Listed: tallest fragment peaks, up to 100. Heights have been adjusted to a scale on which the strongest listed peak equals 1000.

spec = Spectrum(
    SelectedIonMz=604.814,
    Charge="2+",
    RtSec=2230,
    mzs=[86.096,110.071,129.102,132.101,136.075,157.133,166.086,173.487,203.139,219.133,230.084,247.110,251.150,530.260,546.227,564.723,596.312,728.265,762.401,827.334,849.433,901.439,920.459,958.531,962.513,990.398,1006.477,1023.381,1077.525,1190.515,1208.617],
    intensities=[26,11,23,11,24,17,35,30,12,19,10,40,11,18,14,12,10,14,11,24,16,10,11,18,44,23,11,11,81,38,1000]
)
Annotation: y1 (132.10), y2 (203.14), y7 (762.40), y8 (849.43), y9 (962.51), b2 (247.11), b9 (1006.48), b10 (1077.53), b8-H2O (901.44), b10-H2O++ (530.26), prec (1208.62), imm. L/I (86.10)
Peptide call: VM(+15.99)LSKQSESAI
Chance of being right: 0.99
Also possible: -
PTMs: oxidation on M2
Molecular formula: C50H89N13O19S
Backbone bonds with an ion: 5 of 10
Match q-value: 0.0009
Taxon: Homo sapiens
Order not fixed by the main ion series: V1-M2, K5-S9

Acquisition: This sample is of Homo sapiens origin. Experimental condition: run type: fraction series; strain: SK-N-MC expressing HLA-A*02:01; material: cells; health: Ewing sarcoma; treatment: untreated; extract: HLA class I peptides (bb7.2 immunoprecipitation); fraction: 5. Protease digestion: not performed. Note that the instrument was Orbitrap Fusion.